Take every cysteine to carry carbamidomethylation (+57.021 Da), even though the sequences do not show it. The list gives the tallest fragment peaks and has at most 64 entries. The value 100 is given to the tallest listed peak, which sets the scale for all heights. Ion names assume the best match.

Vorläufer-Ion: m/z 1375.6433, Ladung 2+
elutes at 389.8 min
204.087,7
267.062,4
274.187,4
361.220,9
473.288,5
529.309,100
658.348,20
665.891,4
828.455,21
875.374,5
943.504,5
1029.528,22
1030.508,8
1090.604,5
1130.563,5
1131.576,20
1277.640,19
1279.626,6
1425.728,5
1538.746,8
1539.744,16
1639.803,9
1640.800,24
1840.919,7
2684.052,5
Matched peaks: y2 +VR 274.187; y3 +S 361.220; y5 +PA 529.309; y6 +E 658.348; y8 +GL 828.455; y10 +SN 1029.528; y11 +T 1130.563; y12 +F 1277.640; y14 +NF 1538.746; y15 +T 1639.803
Ranked matches: {"ISYDTDTDSLTNFFTSNGLEPASVR": "90%"}
PTMs: none; Calculated monoisotopic mass: 2749.2719 Da; Matched intensity: 63%; Residues whose order the peaks leave open: I1-L10, N12-F13, S16-N17, G18-L19, P21-A22, V24-R25

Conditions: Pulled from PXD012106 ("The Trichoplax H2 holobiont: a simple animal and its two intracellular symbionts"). Species: Trichoplax sp. H2. Metaproteomics of whole Trichoplax H2 animals hosting two intracellular bacterial symbionts. Pooled samples of 10 or 30 individuals were analysed to characterise symbiont physiology. No experimental contrast between conditions is designed. Recorded for this sample: material: whole animals. The protein sample was treated with trypsin for digestion. Instrument: Q Exactive, HCD.